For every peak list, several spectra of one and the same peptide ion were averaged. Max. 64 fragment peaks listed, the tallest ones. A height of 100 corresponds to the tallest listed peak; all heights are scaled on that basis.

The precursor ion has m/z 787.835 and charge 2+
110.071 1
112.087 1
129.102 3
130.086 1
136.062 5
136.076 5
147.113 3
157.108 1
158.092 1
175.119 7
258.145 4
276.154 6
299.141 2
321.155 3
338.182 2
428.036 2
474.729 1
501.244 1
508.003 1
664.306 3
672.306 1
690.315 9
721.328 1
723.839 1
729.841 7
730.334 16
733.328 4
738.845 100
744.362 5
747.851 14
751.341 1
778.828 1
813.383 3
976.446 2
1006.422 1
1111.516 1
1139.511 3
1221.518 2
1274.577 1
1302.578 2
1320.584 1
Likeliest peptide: RVSQASDS[Phospho]YYYR (strong)
PTMs: phosphorylation on S8
Formula: C65H96N19O25P
Calculated monoisotopic mass: 1573.6562 Da
Backbone bonds with an ion: 5 of 11
From protein: Protein ElaB (elaB, P0AEH5)
Organism: Escherichia coli
Residues the ladder does not order: R1-D7
Peak annotations: 738.85 = prec-H3PO4(2+), 175.12 = y1, 136.08 = imm(Y), 744.36 = b7, 733.33 = y5-H3PO4, 813.38 = b8-H3PO4, 1139.51 = b10-H3PO4, 321.16 = y2-NH3, 664.31 = y4, 976.45 = b9-H3PO4, 338.18 = y2, 1302.58 = b11-H3PO4, 1221.52 = y10-H3PO4, 1320.58 = y11-H3PO4, 778.83 = prec-H2O(2+), 501.24 = y3, 157.11 = y1-H2O, 112.09 = imm(R-NH3), 158.09 = y1-NH3, 1006.42 = y8-H3PO4

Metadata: Sample origin: Escherichia coli. Note that fragmentation was by HCD.